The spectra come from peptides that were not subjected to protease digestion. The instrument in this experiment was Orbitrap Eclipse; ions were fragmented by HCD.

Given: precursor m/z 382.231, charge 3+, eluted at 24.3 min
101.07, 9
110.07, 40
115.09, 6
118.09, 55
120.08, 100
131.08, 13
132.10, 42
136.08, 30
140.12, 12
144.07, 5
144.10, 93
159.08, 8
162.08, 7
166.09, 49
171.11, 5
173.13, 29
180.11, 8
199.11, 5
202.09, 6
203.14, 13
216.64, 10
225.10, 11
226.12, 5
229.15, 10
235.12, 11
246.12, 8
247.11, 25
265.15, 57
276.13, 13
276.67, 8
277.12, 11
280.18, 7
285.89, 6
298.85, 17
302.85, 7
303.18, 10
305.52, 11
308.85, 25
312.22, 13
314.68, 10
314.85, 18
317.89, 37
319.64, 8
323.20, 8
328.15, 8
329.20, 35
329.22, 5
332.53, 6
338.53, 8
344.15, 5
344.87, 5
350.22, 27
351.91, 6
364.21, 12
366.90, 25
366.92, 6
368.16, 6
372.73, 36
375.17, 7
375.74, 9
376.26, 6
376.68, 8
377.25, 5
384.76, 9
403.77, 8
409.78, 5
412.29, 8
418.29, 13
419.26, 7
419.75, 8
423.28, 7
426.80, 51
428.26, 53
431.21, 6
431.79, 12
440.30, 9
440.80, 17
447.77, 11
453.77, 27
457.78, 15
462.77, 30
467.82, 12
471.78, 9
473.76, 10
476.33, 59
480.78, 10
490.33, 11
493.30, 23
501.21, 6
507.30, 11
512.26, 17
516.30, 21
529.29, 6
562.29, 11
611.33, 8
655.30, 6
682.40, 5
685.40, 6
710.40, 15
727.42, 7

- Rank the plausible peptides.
  RTRDVVKSAL
ID confidence: confident, 99%
Alternatives: nothing close

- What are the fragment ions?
  y1 at 132.10, y2 at 203.14, b4²⁺ at 265.15, b5²⁺ at 314.68, b6²⁺ at 364.21, b7-H2O²⁺ at 419.26, b7-NH3²⁺ at 419.75, b7²⁺ at 428.26, b8-H2O²⁺ at 462.77, b8²⁺ at 471.78, b9²⁺ at 507.30, b4-NH3 at 512.26, b4 at 529.29, b5-NH3 at 611.33, b6-NH3 at 710.40, b6 at 727.42

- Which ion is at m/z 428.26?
  For m/z 428.26, the assignment is b7²⁺: the first 7 residues (RTRDVVK), charge 2+.

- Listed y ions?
  y1 and y2.

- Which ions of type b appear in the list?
  b4, b5, b6, b7, b8 and b9.

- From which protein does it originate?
  RRP12-like protein (RRP12, Q5JTH9), residues 954 to 963.